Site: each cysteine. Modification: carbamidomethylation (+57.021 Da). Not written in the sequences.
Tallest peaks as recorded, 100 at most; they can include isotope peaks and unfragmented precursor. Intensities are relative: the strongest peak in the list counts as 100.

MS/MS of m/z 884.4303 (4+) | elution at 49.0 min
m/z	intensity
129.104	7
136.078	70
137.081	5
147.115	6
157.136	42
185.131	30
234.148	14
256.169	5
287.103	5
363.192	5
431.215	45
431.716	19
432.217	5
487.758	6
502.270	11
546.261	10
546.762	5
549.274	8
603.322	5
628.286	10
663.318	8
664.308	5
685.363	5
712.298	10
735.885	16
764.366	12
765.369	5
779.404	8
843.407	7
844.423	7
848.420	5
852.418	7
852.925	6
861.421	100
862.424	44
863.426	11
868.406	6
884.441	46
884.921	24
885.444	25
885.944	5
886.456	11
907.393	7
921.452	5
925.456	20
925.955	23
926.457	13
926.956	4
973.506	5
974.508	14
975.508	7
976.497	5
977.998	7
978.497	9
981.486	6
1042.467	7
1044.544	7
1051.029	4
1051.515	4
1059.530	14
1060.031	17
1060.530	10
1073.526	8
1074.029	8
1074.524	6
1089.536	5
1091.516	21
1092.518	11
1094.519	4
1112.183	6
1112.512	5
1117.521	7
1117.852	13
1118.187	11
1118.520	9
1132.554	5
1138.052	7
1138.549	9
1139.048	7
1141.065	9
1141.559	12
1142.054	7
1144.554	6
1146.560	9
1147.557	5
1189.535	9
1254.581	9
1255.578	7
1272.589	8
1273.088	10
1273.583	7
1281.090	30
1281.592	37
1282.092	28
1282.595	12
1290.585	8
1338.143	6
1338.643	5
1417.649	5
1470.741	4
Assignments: 147.115 = y1, 234.148 = y2, 363.192 = y3, 549.274 = y4, 663.318 = y5, 764.366 = y6, 861.421 = y7, 431.215 = y7 2+, 974.508 = y8, 487.758 = y8 2+, 1089.536 = y9, 1146.560 = y10, 843.407 = y15 2+, 921.452 = y16 2+, 977.998 = y17 2+, 1059.530 = y18 2+, 1141.065 = y19 2+, 1117.521 = y28 3+, 185.131 = b2, 256.169 = b3, 685.363 = b7, 848.420 = b8, 1091.516 = b10, 546.261 = b10 2+, 1254.581 = b11, 1417.649 = b12, 925.456 = b15 2+, 1073.526 = b18 2+, 1138.052 = b19 2+, 1281.090 = b22 2+, 129.104 = y1-H2O, 1132.554 = y19-NH3 2+, 1272.589 = b22-NH3 2+, 157.136 = a2, 287.103 = internal NGD, 136.078 = Imm-Y, 137.081 = Imm-Y isotope, 431.716 = y7 2+ isotope, 432.217 = y7 2+ 2nd isotope, 546.762 = b10 2+ isotope, 765.369 = y6 isotope, 862.424 = y7 isotope, 863.426 = y7 2nd isotope, 925.955 = b15 2+ isotope, 926.457 = b15 2+ 2nd isotope, 926.956 = b15 2+ 3rd isotope, 975.508 = y8 isotope, 978.497 = y17 2+ isotope, 1060.031 = y18 2+ isotope, 1060.530 = y18 2+ 2nd isotope, 1074.029 = b18 2+ isotope, 1074.524 = b18 2+ 2nd isotope, 1092.518 = b10 isotope, 1117.852 = y28 3+ isotope, 1118.187 = y28 3+ 2nd isotope, 1118.520 = y28 3+ 3rd isotope, 1138.549 = b19 2+ isotope, 1139.048 = b19 2+ 2nd isotope, 1141.559 = y19 2+ isotope, 1142.054 = y19 2+ 2nd isotope, 1147.557 = y10 isotope, 1255.578 = b11 isotope, 1273.088 = b22-NH3 2+ isotope, 1273.583 = b22-NH3 2+ 2nd isotope, 1281.592 = b22 2+ isotope, 1282.092 = b22 2+ 2nd isotope, 1282.595 = b22 2+ 3rd isotope
Assignment: ALAGDKEYQDYYYLRPAQENGDLPTNWESK - confident, 99%
Molecular formula: C158H228N40O53
Bonds covered: 22 of 29
Protein match: Alpha,alpha-phosphotrehalase (treC, A0AAW9K4P6)
Position in protein: 112-141
Organism: Carnobacterium maltaromaticum
Residues the ladder does not order: A1-L2, G4-E7, Q9-D10, P16-Q18

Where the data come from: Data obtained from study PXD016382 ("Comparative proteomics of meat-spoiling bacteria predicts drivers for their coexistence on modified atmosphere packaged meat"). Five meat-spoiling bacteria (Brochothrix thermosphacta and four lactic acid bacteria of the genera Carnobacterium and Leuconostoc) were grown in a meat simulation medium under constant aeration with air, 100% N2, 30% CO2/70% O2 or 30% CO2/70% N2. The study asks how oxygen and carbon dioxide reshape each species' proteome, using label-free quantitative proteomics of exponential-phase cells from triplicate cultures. Recorded for this sample: material: bacterial cells; medium: meat simulation medium; time: exponential growth phase. The protease here was trypsin. The peptide ions were fragmented by HCD; the mass spectrometer was Q Exactive HF-X.